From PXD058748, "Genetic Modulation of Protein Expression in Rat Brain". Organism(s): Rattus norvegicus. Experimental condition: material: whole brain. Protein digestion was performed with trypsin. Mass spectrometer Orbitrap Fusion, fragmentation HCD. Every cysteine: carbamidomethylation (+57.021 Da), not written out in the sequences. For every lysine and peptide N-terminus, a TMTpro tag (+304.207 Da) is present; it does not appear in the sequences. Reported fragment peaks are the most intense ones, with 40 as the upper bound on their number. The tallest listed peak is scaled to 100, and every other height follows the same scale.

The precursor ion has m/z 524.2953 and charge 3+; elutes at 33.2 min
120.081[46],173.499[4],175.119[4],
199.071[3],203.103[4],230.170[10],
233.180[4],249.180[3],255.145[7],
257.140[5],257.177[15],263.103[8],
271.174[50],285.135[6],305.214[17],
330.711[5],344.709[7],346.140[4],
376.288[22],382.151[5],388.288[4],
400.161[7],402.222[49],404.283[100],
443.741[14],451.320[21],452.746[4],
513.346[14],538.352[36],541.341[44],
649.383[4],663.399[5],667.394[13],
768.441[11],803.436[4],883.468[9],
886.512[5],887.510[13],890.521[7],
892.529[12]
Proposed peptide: VHFDTESK (prob. 0.99)
Modifications: only the fixed ones; Chemical formula: C58[13C]14H113N13[15N]4O21; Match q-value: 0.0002; Protein match: Elongation factor G, mitochondrial (Gfm1, Q07803); Protein positions: 482-489; Species: Rattus norvegicus; Measured neutral mass: 1569.864 Da; Stretches of unproven order: none
Assigned peaks: 451.320 is y1 +K, 538.352 is y2 +S, 667.394 is y3 +E, 768.441 is y4 +T, 883.468 is y5 +D, 404.283 is b1 +V, 541.341 is b2 +H, 271.174 is b2²⁺, 344.709 is b3²⁺ +F, 803.436 is b4 +D, 402.222 is b4²⁺, 452.746 is b5²⁺ +T, 649.383 is y3-H2O, 443.741 is b5-H2O²⁺, 376.288 is a1, 513.346 is a2, 257.140 is int(HF-CO), 263.103 is int(FD), 285.135 is int(HF), 400.161 is int(HFD), 120.081 is imm(F), 305.214 is whole tag